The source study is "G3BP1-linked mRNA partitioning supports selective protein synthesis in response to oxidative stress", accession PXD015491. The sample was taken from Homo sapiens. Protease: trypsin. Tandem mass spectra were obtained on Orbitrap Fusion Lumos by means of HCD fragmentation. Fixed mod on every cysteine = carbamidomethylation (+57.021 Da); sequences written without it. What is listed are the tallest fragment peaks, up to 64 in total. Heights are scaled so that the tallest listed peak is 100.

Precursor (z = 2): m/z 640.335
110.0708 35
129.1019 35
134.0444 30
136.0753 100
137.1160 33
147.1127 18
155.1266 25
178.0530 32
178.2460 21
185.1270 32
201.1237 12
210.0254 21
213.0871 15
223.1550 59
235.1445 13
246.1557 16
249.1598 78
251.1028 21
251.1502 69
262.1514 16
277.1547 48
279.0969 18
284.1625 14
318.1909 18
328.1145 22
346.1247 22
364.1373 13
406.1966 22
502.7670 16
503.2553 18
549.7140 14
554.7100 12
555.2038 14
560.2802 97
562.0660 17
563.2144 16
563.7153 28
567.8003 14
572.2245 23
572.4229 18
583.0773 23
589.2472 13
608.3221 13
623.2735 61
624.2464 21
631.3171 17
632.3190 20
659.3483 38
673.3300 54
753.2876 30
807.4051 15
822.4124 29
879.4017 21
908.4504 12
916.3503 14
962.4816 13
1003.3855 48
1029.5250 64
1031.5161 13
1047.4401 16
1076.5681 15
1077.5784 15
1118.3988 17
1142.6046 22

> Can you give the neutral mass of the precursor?
With 1.00728 as the proton mass, (m/z − 1.00728) × 2 = 1278.655 Da.

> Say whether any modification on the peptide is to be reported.
The answer is yes: a heavy SILAC label on K5 and a heavy SILAC label on K10.

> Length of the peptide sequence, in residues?
Number of residues: 10.

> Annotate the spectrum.
y1 +K(+8) at 155.1266, y2 +Y at 318.1909, y5 +PEE at 673.3300, y8 +GYK(+8) at 1029.5250, y9 +L at 1142.6046, b2 +HL at 251.1502, b8 at 962.4816, y1-H2O at 137.1160, a2 at 223.1550, imm H at 110.0708, imm Y at 136.0753

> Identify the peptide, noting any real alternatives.
  HLGYK(+8)PEEYK(+8) - 0.98

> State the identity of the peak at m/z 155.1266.
m/z 155.1266 = y1; the last residue (K), charge 1+.